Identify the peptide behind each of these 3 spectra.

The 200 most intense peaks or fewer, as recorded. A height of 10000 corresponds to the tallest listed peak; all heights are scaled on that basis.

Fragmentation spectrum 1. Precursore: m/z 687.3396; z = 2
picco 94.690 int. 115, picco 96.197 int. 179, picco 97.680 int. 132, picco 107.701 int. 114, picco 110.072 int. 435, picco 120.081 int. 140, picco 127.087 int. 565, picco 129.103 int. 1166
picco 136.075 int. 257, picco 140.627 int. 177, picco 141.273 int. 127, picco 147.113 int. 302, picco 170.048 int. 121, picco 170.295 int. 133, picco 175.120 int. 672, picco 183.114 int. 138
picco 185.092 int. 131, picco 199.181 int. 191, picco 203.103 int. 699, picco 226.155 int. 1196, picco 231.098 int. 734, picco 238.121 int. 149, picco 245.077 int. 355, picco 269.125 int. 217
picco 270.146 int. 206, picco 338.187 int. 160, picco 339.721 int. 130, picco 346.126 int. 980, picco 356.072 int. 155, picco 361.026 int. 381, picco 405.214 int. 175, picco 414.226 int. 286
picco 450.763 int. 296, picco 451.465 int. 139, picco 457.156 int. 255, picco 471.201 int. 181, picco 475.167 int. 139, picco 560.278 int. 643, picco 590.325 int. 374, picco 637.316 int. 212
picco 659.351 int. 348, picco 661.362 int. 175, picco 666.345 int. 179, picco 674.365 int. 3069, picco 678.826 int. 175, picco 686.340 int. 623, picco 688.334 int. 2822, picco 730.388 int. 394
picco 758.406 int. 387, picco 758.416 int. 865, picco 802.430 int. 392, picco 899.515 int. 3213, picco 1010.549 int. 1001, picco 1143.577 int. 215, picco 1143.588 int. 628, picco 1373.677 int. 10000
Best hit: TEDEPKPALMSR (probable)
Fragment ions: [(175.120, "y1"), (674.365, "y6"), (899.515, "y8"), (1143.588, "y10"), (231.098, "b2"), (346.126, "b3"), (475.167, "b4"), (1010.549, "y9-H2O"), (457.156, "b4-H2O"), (203.103, "a2"), (678.826, "precursor-NH3^2"), (1373.677, "precursor")]

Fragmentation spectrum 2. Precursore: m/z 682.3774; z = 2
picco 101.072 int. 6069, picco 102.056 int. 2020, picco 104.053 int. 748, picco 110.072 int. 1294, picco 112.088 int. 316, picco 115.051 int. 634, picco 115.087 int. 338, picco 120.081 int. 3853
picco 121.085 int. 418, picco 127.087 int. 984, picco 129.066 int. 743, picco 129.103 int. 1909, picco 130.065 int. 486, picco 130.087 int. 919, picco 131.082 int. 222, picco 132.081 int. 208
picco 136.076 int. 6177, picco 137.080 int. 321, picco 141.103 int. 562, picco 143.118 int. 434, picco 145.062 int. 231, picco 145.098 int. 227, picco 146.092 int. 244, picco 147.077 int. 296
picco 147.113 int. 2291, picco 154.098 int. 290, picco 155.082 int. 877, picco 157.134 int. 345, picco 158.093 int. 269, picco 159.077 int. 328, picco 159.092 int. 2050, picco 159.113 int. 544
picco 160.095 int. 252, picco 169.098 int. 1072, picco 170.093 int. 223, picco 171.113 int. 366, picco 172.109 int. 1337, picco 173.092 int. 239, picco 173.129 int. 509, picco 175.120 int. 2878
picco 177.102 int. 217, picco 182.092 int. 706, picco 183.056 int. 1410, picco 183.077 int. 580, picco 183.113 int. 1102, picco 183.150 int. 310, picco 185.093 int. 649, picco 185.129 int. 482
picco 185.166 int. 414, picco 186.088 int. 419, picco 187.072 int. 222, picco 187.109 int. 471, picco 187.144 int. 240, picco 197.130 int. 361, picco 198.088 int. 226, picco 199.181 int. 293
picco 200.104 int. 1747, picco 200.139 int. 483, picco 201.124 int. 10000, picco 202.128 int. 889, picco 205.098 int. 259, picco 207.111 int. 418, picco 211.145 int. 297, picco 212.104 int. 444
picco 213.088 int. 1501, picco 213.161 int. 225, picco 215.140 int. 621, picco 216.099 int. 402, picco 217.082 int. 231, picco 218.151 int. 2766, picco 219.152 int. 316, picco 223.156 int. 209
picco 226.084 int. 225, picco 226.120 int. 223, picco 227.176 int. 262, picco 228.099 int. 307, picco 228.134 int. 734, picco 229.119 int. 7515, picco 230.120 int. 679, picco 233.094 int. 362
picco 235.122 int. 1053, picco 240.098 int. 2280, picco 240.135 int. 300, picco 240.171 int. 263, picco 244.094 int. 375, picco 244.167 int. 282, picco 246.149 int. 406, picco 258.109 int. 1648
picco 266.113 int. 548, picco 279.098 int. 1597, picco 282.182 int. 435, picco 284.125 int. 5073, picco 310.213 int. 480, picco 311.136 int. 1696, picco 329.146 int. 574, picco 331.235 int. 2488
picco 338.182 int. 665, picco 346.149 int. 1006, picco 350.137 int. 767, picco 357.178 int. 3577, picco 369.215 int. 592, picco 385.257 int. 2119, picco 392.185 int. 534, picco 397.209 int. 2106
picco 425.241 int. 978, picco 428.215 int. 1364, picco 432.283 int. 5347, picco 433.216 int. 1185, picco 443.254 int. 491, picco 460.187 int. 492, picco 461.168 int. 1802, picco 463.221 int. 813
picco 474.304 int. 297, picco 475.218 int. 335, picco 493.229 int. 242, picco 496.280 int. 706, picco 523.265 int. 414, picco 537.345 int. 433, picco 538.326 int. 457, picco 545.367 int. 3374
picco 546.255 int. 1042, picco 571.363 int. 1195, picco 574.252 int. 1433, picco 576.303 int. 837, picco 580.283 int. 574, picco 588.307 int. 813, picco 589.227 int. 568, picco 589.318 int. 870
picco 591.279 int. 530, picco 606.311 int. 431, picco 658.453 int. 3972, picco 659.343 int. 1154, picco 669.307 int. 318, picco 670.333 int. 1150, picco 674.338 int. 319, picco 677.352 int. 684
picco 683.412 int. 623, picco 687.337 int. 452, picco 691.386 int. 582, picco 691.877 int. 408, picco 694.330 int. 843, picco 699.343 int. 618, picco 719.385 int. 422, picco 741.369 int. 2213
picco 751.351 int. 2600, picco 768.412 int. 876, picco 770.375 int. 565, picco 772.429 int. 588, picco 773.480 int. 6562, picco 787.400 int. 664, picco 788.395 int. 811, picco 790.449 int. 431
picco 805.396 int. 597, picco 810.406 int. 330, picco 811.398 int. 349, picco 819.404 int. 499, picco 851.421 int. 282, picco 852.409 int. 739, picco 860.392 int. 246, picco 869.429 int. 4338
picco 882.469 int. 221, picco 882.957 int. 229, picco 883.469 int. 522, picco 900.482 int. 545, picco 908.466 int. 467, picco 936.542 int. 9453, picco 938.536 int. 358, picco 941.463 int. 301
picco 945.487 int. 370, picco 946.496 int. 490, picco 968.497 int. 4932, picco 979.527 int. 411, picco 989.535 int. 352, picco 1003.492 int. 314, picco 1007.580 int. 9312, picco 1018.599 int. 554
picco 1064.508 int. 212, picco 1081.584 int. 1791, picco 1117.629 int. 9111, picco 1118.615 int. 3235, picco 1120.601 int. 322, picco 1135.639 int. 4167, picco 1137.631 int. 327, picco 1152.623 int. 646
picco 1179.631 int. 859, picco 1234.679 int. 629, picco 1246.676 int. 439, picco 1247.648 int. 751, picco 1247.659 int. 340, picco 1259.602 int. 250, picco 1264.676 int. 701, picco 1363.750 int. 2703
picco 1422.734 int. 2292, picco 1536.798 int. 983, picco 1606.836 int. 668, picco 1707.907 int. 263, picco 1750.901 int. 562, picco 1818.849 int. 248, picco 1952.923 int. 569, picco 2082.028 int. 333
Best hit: VEQAYDLLTLAK (secure)
Fragment ions: [(147.113, "y1"), (218.151, "y2"), (331.235, "y3"), (432.283, "y4"), (545.367, "y5"), (658.453, "y6"), (773.480, "y7"), (936.542, "y8"), (1007.580, "y9"), (1135.639, "y10"), (1264.676, "y11"), (229.119, "b2"), (357.178, "b3"), (428.215, "b4"), (591.279, "b5"), (129.103, "y1-H2O"), (130.087, "y1-NH3"), (200.139, "y2-H2O"), (1117.629, "y10-H2O"), (1118.615, "y10-NH3"), (1246.676, "y11-H2O"), (1247.648, "y11-NH3"), (574.252, "b5-NH3"), (201.124, "a2"), (1363.750, "precursor"), (157.134, "internal LA-CO"), (172.109, "internal QA-CO"), (185.129, "internal LA"), (187.144, "internal LT-CO"), (197.130, "internal LT-H2O"), (199.181, "internal LL-CO"), (200.104, "internal QA"), (215.140, "internal LT"), (227.176, "internal LL"), (240.098, "internal EQ-H2O"), (258.109, "internal EQ"), (279.098, "internal YD"), (311.136, "internal EQA-H2O"), (329.146, "internal EQA"), (350.137, "internal AYD"), (392.185, "internal YDL"), (443.254, "internal DLLT"), (463.221, "internal AYDL"), (101.072, "Imm-Q"), (102.056, "Imm-E"), (136.076, "Imm-Y"), (137.080, "Imm-Y isotope"), (202.128, "a2 isotope"), (219.152, "y2 isotope"), (230.120, "b2 isotope")]

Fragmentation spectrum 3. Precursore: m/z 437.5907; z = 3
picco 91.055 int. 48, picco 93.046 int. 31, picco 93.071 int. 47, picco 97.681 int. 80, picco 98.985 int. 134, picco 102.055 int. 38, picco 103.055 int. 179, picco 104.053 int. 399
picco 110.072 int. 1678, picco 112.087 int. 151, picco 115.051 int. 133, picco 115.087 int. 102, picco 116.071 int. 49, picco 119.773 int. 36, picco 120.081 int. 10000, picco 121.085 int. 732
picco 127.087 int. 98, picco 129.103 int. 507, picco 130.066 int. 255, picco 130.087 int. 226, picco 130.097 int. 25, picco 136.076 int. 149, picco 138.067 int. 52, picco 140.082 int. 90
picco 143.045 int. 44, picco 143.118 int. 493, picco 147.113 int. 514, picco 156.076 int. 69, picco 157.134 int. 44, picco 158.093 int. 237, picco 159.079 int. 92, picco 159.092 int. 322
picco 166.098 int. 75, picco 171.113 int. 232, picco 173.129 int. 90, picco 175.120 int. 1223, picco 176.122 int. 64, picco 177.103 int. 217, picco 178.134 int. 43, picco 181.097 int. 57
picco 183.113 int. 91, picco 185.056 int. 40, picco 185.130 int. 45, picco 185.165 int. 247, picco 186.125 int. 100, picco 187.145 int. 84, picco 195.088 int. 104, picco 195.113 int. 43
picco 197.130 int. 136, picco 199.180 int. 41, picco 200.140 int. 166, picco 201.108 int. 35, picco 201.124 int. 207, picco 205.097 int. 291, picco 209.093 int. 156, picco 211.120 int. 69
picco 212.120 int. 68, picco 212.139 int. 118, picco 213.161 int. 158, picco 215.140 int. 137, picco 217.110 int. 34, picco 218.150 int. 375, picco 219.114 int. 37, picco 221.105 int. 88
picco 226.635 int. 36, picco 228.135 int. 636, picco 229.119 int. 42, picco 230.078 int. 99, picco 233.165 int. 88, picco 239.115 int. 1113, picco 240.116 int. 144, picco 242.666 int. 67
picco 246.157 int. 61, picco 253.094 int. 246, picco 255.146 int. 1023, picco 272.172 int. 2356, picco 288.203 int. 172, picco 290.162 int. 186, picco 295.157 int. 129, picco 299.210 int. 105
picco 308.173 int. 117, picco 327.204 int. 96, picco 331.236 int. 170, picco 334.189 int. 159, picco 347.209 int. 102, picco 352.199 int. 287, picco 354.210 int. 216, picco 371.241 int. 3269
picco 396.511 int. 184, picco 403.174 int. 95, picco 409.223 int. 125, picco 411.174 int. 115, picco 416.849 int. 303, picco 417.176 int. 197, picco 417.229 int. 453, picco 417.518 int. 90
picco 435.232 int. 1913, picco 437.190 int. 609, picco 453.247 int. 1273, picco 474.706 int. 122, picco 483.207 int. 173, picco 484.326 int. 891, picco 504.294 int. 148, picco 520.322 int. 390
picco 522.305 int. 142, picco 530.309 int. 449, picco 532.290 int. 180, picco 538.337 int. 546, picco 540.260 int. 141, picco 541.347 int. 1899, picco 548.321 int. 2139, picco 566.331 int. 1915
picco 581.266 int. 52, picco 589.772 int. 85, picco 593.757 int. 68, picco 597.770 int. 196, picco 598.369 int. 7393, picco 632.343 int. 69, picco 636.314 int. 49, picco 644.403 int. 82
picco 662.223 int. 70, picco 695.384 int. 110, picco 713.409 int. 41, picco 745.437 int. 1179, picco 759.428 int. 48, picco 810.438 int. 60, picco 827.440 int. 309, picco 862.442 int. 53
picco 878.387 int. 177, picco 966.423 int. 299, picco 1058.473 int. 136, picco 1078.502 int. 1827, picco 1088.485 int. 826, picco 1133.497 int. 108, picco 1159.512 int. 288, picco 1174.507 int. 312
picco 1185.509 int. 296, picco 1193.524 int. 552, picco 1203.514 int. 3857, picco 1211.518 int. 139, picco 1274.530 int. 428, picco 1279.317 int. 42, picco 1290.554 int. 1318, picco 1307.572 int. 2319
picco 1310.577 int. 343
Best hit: HTLTLFGGIVPR (secure)
Fragment ions: [(175.120, "y1"), (272.172, "y2"), (371.241, "y3"), (186.125, "y3^2"), (484.326, "y4"), (242.666, "y4^2"), (541.347, "y5"), (598.369, "y6"), (745.437, "y7"), (239.115, "b2"), (352.199, "b3"), (453.247, "b4"), (566.331, "b5"), (827.440, "b8"), (158.093, "y1-NH3"), (255.146, "y2-NH3"), (221.105, "b2-H2O"), (334.189, "b3-H2O"), (435.232, "b4-H2O"), (548.321, "b5-H2O"), (695.384, "b6-H2O"), (211.120, "a2"), (538.337, "a5"), (115.051, "internal GG"), (143.118, "internal GI-CO"), (171.113, "internal GI"), (177.103, "internal FG-CO"), (185.165, "internal IV-CO"), (187.145, "internal TL-CO"), (197.130, "internal VP"), (205.097, "internal FG"), (213.161, "internal IV"), (215.140, "internal TL"), (228.135, "internal GGI"), (327.204, "internal GGIV"), (110.072, "Imm-H"), (112.087, "Imm-R-NH3"), (120.081, "Imm-F"), (121.085, "Imm-F isotope"), (176.122, "y1 isotope"), (240.116, "b2 isotope")]

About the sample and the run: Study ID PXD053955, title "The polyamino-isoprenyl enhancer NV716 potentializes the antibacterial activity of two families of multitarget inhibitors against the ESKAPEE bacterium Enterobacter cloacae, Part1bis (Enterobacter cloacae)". The sample was taken from Enterobacter cloacae. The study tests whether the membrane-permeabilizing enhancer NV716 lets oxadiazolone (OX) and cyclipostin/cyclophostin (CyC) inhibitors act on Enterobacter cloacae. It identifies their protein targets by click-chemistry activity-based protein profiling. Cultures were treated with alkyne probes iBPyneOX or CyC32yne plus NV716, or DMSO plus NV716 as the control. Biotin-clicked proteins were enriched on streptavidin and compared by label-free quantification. The peptides come from proteins digested with trypsin. Spectrometer: Q Exactive Plus. These are deconvoluted peaks, so an ion of higher charge, the precursor included, can appear at its 1+ m/z.